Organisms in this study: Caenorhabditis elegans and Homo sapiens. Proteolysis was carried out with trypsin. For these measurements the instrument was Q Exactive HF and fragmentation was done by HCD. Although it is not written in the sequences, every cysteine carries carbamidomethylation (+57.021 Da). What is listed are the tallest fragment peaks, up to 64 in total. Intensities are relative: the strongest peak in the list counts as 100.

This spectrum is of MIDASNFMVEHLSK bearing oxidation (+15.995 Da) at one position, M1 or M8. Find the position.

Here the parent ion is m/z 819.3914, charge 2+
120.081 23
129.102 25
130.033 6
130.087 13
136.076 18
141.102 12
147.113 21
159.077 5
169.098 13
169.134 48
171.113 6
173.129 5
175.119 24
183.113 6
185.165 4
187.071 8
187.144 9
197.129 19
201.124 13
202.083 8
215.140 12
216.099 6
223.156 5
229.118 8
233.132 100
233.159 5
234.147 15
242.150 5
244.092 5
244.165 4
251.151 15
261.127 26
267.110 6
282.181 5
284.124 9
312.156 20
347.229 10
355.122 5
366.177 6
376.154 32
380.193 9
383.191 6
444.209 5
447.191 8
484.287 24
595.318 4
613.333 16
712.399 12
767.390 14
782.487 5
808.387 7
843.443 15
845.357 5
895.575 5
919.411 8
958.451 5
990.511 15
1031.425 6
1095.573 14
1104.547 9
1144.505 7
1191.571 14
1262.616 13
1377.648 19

Agreement with b2 at 261.127, b3 at 376.154 and y12 at 1377.648 is found for M1 but not for M8. The site is M1, that is, M[Oxidation]IDASNFMVEHLSK.

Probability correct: 99%
Labelled peaks: 233.13 = a2, 376.15 = b3, 261.13 = b2, 129.10 = y1-H2O, 484.29 = y4, 120.08 = imm F, 147.11 = y1, 312.16 = b3-CH4SO, 1377.65 = y12, 197.13 = b2-CH4SO, 613.33 = y5, 234.15 = y2, 251.15 = internal HL, 843.44 = y7, 990.51 = y8, 1191.57 = y10, 1262.62 = y11, 130.09 = y1-NH3, 201.12 = internal LS, 712.40 = y6, 347.23 = y3, 1104.55 = y9, 380.19 = internal EHL, 229.12 = internal ID, 202.08 = internal SN, 187.07 = internal DA, 447.19 = b4, 383.19 = b4-CH4SO, 183.11 = internal LS-H2O, 267.11 = internal EH, 366.18 = internal VEH, 173.13 = internal LS-CO, 223.16 = internal HL-CO, 159.08 = internal AS, 595.32 = y5-H2O